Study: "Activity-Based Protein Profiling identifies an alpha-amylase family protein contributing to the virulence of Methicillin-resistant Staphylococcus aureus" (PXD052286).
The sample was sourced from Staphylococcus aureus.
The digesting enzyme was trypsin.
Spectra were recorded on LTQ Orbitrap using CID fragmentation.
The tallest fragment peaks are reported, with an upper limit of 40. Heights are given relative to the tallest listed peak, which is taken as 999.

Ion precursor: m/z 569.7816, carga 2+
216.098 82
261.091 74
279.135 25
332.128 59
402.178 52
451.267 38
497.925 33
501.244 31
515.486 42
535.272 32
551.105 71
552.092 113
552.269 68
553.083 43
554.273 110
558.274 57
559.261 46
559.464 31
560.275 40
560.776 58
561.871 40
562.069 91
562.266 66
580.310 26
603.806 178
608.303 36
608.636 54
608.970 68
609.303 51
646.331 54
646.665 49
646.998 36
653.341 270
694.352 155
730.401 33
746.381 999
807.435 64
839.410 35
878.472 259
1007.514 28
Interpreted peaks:
* 451.267 = y3 +YIR
* 580.310 = y4 +E
* 694.352 = y5 +N
* 807.435 = y6 +L
* 878.472 = y7 +A
* 1007.514 = y8 +E
* 261.091 = b2 +ME
* 332.128 = b3 +A
* 559.261 = b5 +LN
* 560.776 = parent-H2O(2+)
Rank 1: MEALNEYIR [0.99]
Elemental formula: C49H79N13O16S
Monoisotopic mass: 1137.5488 Da
Precursor mass error: -0.2 ppm
Bonds covered: 6 of 8
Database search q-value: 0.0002
Protein: UPF0637 protein SAV1106 (SAV1106, Q931T8)
Residues: 23-31
Stretches of unproven order: Y7-R9